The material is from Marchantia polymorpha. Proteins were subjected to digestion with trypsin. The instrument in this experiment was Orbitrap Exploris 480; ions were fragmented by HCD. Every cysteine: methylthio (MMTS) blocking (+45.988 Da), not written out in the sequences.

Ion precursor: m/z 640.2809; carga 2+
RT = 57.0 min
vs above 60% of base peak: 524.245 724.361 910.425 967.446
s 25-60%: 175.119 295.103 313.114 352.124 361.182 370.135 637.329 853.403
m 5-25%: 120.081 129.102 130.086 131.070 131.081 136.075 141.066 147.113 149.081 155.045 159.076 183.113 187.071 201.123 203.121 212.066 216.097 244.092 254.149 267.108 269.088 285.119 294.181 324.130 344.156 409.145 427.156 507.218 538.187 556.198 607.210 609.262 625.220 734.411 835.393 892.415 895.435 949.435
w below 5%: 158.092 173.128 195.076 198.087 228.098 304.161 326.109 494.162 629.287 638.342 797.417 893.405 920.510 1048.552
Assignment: GN[-17.0265]GTGGESIYGER (prob. 0.75); else something unlisted (prob. 0.25)
Neutral mass: 1278.547 Da
Explained peaks: 724.361 [y6] | 967.446 [y9] | 524.245 [y4] | 910.425 [y8] | 295.103 [b4-18] | 352.124 [b5-18] | 361.182 [y3] | 853.403 [y7] | 313.114 [b4] | 637.329 [y5] | 370.135 [b5] | 175.119 [y1] | 427.156 [b6] | 285.119 [a4] | 212.066 [b3] | 409.145 [b6-18] | 155.045 [b2] | 159.076 [int. GT] | 625.220 [b8-18] | 507.218 [y4-17] | 131.081 [int. GT-28] | 244.092 [int. GGE] | 538.187 [b7-18] | 949.435 [y9-18] | 187.071 [int. GE] | 892.415 [y8-18] | 344.156 [y3-17] | 835.393 [y7-18] | 136.075 [immonium Y] | 183.113 [int. SI-18] | 216.097 [int. GTG] | 556.198 [b7] | 141.066 [int. GT-18] | 201.123 [int. SI] | 173.128 [int. SI-28] | 304.161 [y2] | 893.405 [y8-17] | 158.092 [y1-17] | 198.087 [int. GTG-18]